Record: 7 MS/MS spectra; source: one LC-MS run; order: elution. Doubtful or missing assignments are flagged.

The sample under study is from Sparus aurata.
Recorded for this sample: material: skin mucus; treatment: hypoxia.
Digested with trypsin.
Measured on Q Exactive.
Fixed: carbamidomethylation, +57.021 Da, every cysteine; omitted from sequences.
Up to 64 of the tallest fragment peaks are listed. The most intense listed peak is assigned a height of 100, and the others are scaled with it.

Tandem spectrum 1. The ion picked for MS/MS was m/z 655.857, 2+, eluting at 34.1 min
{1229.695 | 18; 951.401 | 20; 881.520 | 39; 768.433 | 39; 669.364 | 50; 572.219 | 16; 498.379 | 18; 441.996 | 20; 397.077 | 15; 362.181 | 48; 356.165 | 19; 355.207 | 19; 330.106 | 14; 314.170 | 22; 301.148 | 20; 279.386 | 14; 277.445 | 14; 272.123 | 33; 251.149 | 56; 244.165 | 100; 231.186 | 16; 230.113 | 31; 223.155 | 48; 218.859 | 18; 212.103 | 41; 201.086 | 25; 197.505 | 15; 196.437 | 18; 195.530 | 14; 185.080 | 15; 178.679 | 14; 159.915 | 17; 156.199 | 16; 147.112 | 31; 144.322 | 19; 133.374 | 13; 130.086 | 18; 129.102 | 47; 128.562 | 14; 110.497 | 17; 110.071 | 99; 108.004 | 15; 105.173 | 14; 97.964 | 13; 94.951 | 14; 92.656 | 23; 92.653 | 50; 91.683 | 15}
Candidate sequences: {"ASAAELVSINHAK": "99%"}
Molecular formula: C56H95N17O19; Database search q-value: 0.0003; Protein match: Si:ch211-210b2.2 (LOC115569421, A0A671TIB5); Location: 739-751; Precursor neutral mass: 1309.699 Da
What each peak is:
{1229.695 | 18 ?; 951.401 | 20 ?; 881.520 | 39 y8; 768.433 | 39 y7; 669.364 | 50 y6; 572.219 | 16 ?; 498.379 | 18 ?; 441.996 | 20 ?; 397.077 | 15 ?; 362.181 | 48 ?; 356.165 | 19 ?; 355.207 | 19 y3; 330.106 | 14 ?; 314.170 | 22 AEL internal; 301.148 | 20 b4; 279.386 | 14 ?; 277.445 | 14 ?; 272.123 | 33 AAE internal; 251.149 | 56 ?; 244.165 | 100 ?; 231.186 | 16 ?; 230.113 | 31 b3; 223.155 | 48 ?; 218.859 | 18 ?; 212.103 | 41 b3-H2O; 201.086 | 25 ?; 197.505 | 15 ?; 196.437 | 18 ?; 195.530 | 14 ?; 185.080 | 15 ?; 178.679 | 14 ?; 159.915 | 17 ?; 156.199 | 16 ?; 147.112 | 31 y1; 144.322 | 19 ?; 133.374 | 13 ?; 130.086 | 18 y1-NH3; 129.102 | 47 y1-H2O; 128.562 | 14 ?; 110.497 | 17 ?; 110.071 | 99 imm(H); 108.004 | 15 ?; 105.173 | 14 ?; 97.964 | 13 ?; 94.951 | 14 ?; 92.656 | 23 ?; 92.653 | 50 ?; 91.683 | 15 ?}

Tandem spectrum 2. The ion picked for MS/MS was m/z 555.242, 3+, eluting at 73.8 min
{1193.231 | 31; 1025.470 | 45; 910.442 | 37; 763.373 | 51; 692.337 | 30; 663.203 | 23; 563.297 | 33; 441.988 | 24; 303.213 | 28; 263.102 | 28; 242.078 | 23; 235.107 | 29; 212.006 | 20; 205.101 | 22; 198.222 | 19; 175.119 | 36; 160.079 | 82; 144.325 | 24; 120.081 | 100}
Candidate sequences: {"MTGSDFDFAEMERK": "90%"}
Molecular formula: C70H106N18O25S2; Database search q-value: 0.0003; Protein match: Rab GDP dissociation inhibitor (GDI2, A0A671WL85); Location: 421-434; Precursor neutral mass: 1662.704 Da
What each peak is:
{1193.231 | 31 ?; 1025.470 | 45 y8; 910.442 | 37 y7; 763.373 | 51 y6; 692.337 | 30 y5; 663.203 | 23 ?; 563.297 | 33 y4; 441.988 | 24 ?; 303.213 | 28 y2; 263.102 | 28 DF internal; 242.078 | 23 ?; 235.107 | 29 DF-CO internal; 212.006 | 20 ?; 205.101 | 22 a2; 198.222 | 19 ?; 175.119 | 36 ?; 160.079 | 82 ?; 144.325 | 24 ?; 120.081 | 100 imm(F)}

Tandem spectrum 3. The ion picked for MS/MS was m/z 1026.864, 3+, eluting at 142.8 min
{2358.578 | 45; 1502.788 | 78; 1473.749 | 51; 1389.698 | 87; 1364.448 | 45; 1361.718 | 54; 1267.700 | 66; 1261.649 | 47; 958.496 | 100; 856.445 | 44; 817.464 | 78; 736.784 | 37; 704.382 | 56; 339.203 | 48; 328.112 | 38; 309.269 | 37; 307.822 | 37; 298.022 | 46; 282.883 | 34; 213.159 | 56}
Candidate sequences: {"SLEEAVARYQLELSQSQDTLLSIEEVK": "60%"}
Precursor neutral mass: 3077.570 Da
What each peak is:
{2358.578 | 45 ?; 1502.788 | 78 b13; 1473.749 | 51 ?; 1389.698 | 87 b12; 1364.448 | 45 ?; 1361.718 | 54 y12; 1267.700 | 66 ?; 1261.649 | 47 ?; 958.496 | 100 ?; 856.445 | 44 b8; 817.464 | 78 y7; 736.784 | 37 ?; 704.382 | 56 y6; 339.203 | 48 ?; 328.112 | 38 ?; 309.269 | 37 ?; 307.822 | 37 ?; 298.022 | 46 ?; 282.883 | 34 ?; 213.159 | 56 ?}

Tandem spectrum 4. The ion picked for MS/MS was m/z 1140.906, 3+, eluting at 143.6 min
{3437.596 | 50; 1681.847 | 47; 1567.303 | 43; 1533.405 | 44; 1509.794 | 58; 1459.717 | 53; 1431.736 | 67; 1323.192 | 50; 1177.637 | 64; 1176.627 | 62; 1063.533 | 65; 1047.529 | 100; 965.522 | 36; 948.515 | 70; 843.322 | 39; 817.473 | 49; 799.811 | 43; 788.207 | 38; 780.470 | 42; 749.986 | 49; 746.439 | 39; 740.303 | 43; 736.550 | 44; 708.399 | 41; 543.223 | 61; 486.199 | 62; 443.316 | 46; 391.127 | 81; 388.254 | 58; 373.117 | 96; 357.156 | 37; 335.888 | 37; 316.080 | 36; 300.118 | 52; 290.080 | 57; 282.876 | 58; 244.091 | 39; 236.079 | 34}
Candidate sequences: {"ECTLGTNPISLAAPAKDGDSFVLDMATSAVALGK": "90%"}
Molecular formula: C147H242N38O51S2; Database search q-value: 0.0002; Protein match: Uncharacterized oxidoreductase YjmC-like (LOC115587339, A0A671UD72); Location: 154-187; Precursor neutral mass: 3419.696 Da
What each peak is:
{3437.596 | 50 ?; 1681.847 | 47 y17; 1567.303 | 43 ?; 1533.405 | 44 ?; 1509.794 | 58 y15; 1459.717 | 53 ?; 1431.736 | 67 ?; 1323.192 | 50 y27++; 1177.637 | 64 y12 iso1; 1176.627 | 62 y12; 1063.533 | 65 y11; 1047.529 | 100 ?; 965.522 | 36 ?; 948.515 | 70 y10; 843.322 | 39 ?; 817.473 | 49 y9; 799.811 | 43 ?; 788.207 | 38 ?; 780.470 | 42 ?; 749.986 | 49 ?; 746.439 | 39 y8; 740.303 | 43 ?; 736.550 | 44 ?; 708.399 | 41 ?; 543.223 | 61 b5-H2O; 486.199 | 62 b4-H2O; 443.316 | 46 ?; 391.127 | 81 b3; 388.254 | 58 y4; 373.117 | 96 b3-H2O; 357.156 | 37 ?; 335.888 | 37 ?; 316.080 | 36 ?; 300.118 | 52 ?; 290.080 | 57 b2; 282.876 | 58 ?; 244.091 | 39 ?; 236.079 | 34 ?}

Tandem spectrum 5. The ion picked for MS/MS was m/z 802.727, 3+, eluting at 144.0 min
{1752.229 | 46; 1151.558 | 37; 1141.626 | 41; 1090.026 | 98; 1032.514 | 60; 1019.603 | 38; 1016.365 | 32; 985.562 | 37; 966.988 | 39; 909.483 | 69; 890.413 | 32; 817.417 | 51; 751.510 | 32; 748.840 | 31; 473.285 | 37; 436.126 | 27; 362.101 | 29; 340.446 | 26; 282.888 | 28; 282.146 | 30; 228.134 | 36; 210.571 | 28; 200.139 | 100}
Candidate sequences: {"NLDMDAIVAEVRAQYEDIANR": "90%"}
Molecular formula: C101H164N30O36S; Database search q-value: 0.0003; Protein match: Keratin, type II cytoskeletal 8-like (LOC115583920, A0A671XHD7); Location: 322-342; Precursor neutral mass: 2405.159 Da
What each peak is:
{1752.229 | 46 ?; 1151.558 | 37 ?; 1141.626 | 41 ?; 1090.026 | 98 y19++; 1032.514 | 60 y18++; 1019.603 | 38 ?; 1016.365 | 32 ?; 985.562 | 37 ?; 966.988 | 39 y17++; 909.483 | 69 y16++; 890.413 | 32 ?; 817.417 | 51 y14++; 751.510 | 32 ?; 748.840 | 31 ?; 473.285 | 37 y4; 436.126 | 27 ?; 362.101 | 29 DMD internal; 340.446 | 26 ?; 282.888 | 28 ?; 282.146 | 30 ?; 228.134 | 36 b2; 210.571 | 28 ?; 200.139 | 100 a2}

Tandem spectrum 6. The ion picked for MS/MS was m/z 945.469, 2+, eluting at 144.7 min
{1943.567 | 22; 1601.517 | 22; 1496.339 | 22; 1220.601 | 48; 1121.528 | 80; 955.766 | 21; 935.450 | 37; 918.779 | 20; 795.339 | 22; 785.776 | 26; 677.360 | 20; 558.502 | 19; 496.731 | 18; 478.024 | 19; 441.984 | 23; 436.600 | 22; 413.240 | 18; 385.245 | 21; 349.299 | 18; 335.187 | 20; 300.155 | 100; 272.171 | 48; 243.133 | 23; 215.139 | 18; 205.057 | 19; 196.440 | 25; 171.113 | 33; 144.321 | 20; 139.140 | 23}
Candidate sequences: {"LGEIQEVWEELNATMK": "90%"}
Molecular formula: C83H132N20O28S; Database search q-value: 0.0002; Protein match: Spectrin beta chain (SPTBN2, A0A671YL46); Location: 1040-1055; Precursor neutral mass: 1888.923 Da
What each peak is:
{1943.567 | 22 ?; 1601.517 | 22 ?; 1496.339 | 22 ?; 1220.601 | 48 y10; 1121.528 | 80 y9; 955.766 | 21 ?; 935.450 | 37 y8; 918.779 | 20 ?; 795.339 | 22 ?; 785.776 | 26 ?; 677.360 | 20 y6; 558.502 | 19 ?; 496.731 | 18 ?; 478.024 | 19 ?; 441.984 | 23 ?; 436.600 | 22 ?; 413.240 | 18 b4; 385.245 | 21 a4; 349.299 | 18 ?; 335.187 | 20 ?; 300.155 | 100 b3; 272.171 | 48 ?; 243.133 | 23 EI internal; 215.139 | 18 EI-CO internal; 205.057 | 19 ?; 196.440 | 25 ?; 171.113 | 33 b2; 144.321 | 20 ?; 139.140 | 23 ?}

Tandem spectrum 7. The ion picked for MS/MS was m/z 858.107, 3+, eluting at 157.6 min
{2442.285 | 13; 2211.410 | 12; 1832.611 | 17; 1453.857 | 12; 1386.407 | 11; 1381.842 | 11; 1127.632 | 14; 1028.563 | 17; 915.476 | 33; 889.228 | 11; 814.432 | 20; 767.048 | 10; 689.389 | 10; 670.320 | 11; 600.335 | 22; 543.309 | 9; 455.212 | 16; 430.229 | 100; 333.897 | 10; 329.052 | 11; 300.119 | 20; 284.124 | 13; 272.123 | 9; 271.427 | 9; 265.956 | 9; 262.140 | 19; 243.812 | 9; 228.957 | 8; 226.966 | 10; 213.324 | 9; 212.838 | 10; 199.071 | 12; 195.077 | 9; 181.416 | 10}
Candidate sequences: {"DTTPDELLSAVMTAVLTDVGLPADK": "90%"}
Molecular formula: C111H186N26O41S; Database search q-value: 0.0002; Protein match: Acetyl-CoA acyltransferase 1 (ACAA1, A0A671VMM4); Location: 56-80; Precursor neutral mass: 2571.299 Da
What each peak is:
{2442.285 | 13 ?; 2211.410 | 12 ?; 1832.611 | 17 ?; 1453.857 | 12 ?; 1386.407 | 11 ?; 1381.842 | 11 ?; 1127.632 | 14 y11; 1028.563 | 17 y10; 915.476 | 33 y9; 889.228 | 11 ?; 814.432 | 20 y8; 767.048 | 10 ?; 689.389 | 10 ?; 670.320 | 11 ?; 600.335 | 22 y6; 543.309 | 9 y5; 455.212 | 16 PDEL internal; 430.229 | 100 y4; 333.897 | 10 ?; 329.052 | 11 ?; 300.119 | 20 b3-H2O; 284.124 | 13 PAD internal; 272.123 | 9 DVG internal; 271.427 | 9 ?; 265.956 | 9 ?; 262.140 | 19 y2; 243.812 | 9 ?; 228.957 | 8 ?; 226.966 | 10 ?; 213.324 | 9 ?; 212.838 | 10 ?; 199.071 | 12 b2-H2O; 195.077 | 9 ?; 181.416 | 10 ?}